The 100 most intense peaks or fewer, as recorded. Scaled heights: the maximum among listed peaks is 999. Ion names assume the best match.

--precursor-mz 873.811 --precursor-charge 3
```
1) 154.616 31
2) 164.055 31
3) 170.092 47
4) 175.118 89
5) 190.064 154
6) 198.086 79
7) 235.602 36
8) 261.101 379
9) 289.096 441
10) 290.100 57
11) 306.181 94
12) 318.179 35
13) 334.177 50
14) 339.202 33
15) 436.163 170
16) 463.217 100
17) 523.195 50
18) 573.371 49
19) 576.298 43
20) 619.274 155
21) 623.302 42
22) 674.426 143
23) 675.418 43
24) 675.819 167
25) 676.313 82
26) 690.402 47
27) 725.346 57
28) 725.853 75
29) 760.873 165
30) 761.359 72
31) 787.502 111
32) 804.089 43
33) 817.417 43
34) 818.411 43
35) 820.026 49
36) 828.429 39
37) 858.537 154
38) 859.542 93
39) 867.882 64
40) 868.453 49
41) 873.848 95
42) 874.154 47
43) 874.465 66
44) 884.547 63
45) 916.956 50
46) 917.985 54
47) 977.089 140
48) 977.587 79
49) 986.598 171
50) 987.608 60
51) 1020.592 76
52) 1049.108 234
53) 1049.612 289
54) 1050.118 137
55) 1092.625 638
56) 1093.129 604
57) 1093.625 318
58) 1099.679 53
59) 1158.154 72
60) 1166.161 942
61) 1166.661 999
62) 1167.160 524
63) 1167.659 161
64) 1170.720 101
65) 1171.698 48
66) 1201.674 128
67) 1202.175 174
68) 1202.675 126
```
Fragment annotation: y1 175.118, a1 190.064, a2 261.101, b2 289.096, b2 isotope 290.100, b3 436.163, b4 523.195, y5 573.371, b10(2+) 619.274, y6 674.426, b11(2+) 675.819, b12(2+) 725.346, b12(2+) isotope 725.853, b13(2+) 760.873, y7 787.502, b14(2+) 817.417, y8 858.537, y8 isotope 859.542, b16(2+) 916.956, y17(2+) 977.089, y17(2+) isotope 977.587, y9 986.598, y9 isotope 987.608, y18(2+) 1020.592, y19(2+) 1049.108, y19(2+) isotope 1049.612, y19(2+) 2nd isotope 1050.118, y20(2+) 1092.625, y20(2+) isotope 1093.129, y20(2+) 2nd isotope 1093.625, y10 1099.679, y21(2+) 1166.161, y21(2+) isotope 1166.661, y21(2+) 2nd isotope 1167.160, y21(2+) 3rd isotope 1167.659, y11 1170.720, y22(2+) 1201.674, y22(2+) isotope 1202.175, y22(2+) 2nd isotope 1202.675
Ranked matches:
1) [+57.0215]-C[+57.0215]AFSGSWEVRIVAIQALTTIAIR, 0.90
Formula: C117H191N33O33S | Theoretical neutral mass: 2618.4003 Da | Explained intensity: 84% | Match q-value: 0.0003

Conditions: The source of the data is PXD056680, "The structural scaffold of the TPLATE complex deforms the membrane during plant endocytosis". organism=Arabidopsis thaliana. Protease used: trypsin.